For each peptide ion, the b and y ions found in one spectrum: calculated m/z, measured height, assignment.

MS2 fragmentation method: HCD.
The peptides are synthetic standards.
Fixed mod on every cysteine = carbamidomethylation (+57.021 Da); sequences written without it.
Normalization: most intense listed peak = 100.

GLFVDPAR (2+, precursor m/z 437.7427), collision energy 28
[171.1128,21] = b2
[175.1190,13] = y1
[246.1561,16] = y2
[318.1812,21] = b3
[343.2088,100] = y3
[352.6899,15] = y6^2
[417.2496,2] = b4
[458.2358,100] = y4
[557.3042,64] = y5
[704.3726,73] = y6

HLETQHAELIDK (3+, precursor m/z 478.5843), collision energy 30
[147.1128,33] = y1
[251.1503,34] = b2
[262.1397,35] = y2
[373.6826,53] = b6^2
[375.2238,12] = y3
[380.1928,7] = b3
[409.2012,30] = b7^2
[413.2269,23] = y7^2
[473.7225,100] = b8^2
[481.2405,6] = b4
[488.3079,10] = y4
[527.7800,9] = y9^2
[530.2645,61] = b9^2
[586.8066,4] = b10^2
[592.3013,18] = y10^2
[609.2991,37] = b5
[617.3505,19] = y5
[644.3200,28] = b11^2
[648.8433,26] = y11^2
[688.3876,38] = y6
[746.3580,5] = b6
[825.4465,14] = y7
[946.4377,2] = b8
[1054.5527,2] = y9
[1059.5217,2] = b9

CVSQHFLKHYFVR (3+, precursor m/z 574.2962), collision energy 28
[175.1190,16] = y1
[260.1064,11] = b2
[361.1927,21] = y5^2
[569.2847,11] = b9^2
[584.3191,16] = y4
[623.8458,21] = y9^2
[721.3780,16] = y5
[731.3911,100] = y11^2
[780.9254,5] = y12^2
[849.4730,5] = y6
[872.4083,11] = b7

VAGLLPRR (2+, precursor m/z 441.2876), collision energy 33
[171.1128,31] = b2
[175.1190,100] = y1
[228.1343,46] = b3
[271.1821,8] = y4^2
[327.7241,5] = y5^2
[341.2183,12] = b4
[356.2348,20] = y6^2
[391.7534,57] = y7^2
[428.2728,40] = y3
[541.3569,15] = y4
[654.4410,4] = y5
[707.4563,7] = b7
[711.4624,32] = y6
[782.4995,22] = y7

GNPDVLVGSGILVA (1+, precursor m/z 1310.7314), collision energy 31
[384.1514,17] = b4
[483.2198,48] = b5
[596.3038,100] = b6
[695.3723,61] = b7
[752.3937,23] = b8
[839.4258,13] = b9
[896.4472,24] = b10
[1009.5313,31] = b11
[1122.6154,21] = b12

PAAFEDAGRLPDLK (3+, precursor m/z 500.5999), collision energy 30
[147.1128,33] = y1
[169.0972,44] = b2
[240.1343,27] = b3
[260.1969,100] = y2
[375.2238,1] = y3
[387.2027,5] = b4
[435.2638,16] = y8^2
[458.2196,5] = b9^2
[472.2766,7] = y4
[492.7773,4] = y9^2
[514.7616,6] = b10^2
[516.2453,4] = b5
[557.2986,10] = y10^2
[585.3607,2] = y5
[620.8015,41] = b12^2
[630.8328,25] = y11^2
[666.3513,53] = y12^2
[677.3435,1] = b13^2
[701.8699,53] = y13^2
[741.4617,1] = y6
[798.4832,6] = y7
[869.5203,8] = y8
[915.4319,2] = b9
[984.5472,11] = y9
[1028.5160,3] = b10
[1113.5898,10] = y10
[1240.5957,1] = b12
[1260.6583,1] = y11

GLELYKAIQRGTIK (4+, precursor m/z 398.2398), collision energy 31
[147.1128,65] = y1
[171.1128,40] = b2
[260.1969,8] = y2
[300.1554,6] = b3
[338.8855,4] = y9^3
[351.7165,10] = y6^2
[393.2399,25] = y10^3
[408.2585,21] = y7^2
[418.2660,4] = y4
[430.9346,35] = y11^3
[443.7771,83] = y8^2
[473.9488,44] = y12^3
[507.8246,100] = y9^2
[574.3671,6] = y5
[589.3562,100] = y10^2
[645.8983,15] = y11^2
[702.4257,15] = y6
[710.4196,4] = y12^2
[815.5098,12] = y7
[886.5469,35] = y8
[1014.6418,2] = y9

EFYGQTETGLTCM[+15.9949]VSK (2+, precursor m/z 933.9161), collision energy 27
[147.1128,10] = y1
[234.1448,27] = y2
[277.1183,55] = b2
[333.2133,11] = y3
[440.1816,16] = b3
[480.2487,11] = y4
[497.2031,10] = b4
[625.2617,8] = b5
[640.2793,28] = y5
[726.3093,12] = b6
[741.3270,54] = y6
[795.8605,36] = y14^2
[854.4110,18] = y7
[911.4325,73] = y8
[1012.4802,81] = y9
[1126.5051,6] = b10
[1141.5228,59] = y10
[1242.5704,100] = y11
[1370.6290,12] = y12
[1427.6505,54] = y13
[1590.7139,13] = y14